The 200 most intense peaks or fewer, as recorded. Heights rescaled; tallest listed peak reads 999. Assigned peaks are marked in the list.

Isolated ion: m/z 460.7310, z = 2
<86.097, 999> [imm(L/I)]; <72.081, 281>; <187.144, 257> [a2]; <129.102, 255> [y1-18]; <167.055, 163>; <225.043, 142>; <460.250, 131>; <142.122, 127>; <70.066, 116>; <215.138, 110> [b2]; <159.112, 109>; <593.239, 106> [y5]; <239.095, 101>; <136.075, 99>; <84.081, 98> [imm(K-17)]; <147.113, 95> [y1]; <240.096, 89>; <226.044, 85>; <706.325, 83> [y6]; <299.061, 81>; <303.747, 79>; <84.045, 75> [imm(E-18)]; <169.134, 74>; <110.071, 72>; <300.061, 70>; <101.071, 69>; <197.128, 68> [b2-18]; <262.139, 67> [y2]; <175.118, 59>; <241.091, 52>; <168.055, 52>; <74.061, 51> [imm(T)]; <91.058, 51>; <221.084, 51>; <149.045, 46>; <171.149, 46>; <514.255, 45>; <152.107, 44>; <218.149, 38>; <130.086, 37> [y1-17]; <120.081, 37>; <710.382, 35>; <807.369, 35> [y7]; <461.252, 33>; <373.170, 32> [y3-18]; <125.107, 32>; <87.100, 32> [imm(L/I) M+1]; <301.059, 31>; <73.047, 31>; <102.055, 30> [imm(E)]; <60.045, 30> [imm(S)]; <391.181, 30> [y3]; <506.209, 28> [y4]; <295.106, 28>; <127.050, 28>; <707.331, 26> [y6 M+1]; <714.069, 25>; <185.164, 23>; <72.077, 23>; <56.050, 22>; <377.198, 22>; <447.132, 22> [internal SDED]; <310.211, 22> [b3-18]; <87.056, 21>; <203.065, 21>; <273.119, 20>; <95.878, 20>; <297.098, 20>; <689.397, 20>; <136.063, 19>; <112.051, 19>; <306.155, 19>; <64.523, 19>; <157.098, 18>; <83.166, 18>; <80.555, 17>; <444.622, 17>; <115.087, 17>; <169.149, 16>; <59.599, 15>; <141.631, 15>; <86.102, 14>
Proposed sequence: LTLSDEDK
Posterior probability: 99%
PTMs: none; Elemental formula: C38H65N9O17; Theoretical neutral mass: 919.4498 Da; Matched intensity: 46%; Bond coverage: 7 of 7; Protein: DNA-directed DNA polymerase (FTRO_0070810, A0A3F3H4G5); Position in protein: 341-348; Protein's organism: Fructobacillus tropaeoli; Measured neutral mass: 919.447 Da; Order taken from the database: none

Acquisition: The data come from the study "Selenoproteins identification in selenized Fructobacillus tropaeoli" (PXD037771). The sample is from Fructobacillus tropaeoli. Sample conditions: strain: CRL 2034; material: cell-free extract; medium: MRSf; time: 24 h growth; extract: size-exclusion chromatography selenium peak fraction, trypsin digest. Protease used: trypsin. Peptides were fragmented with HCD and the spectra were recorded on Q Exactive HF.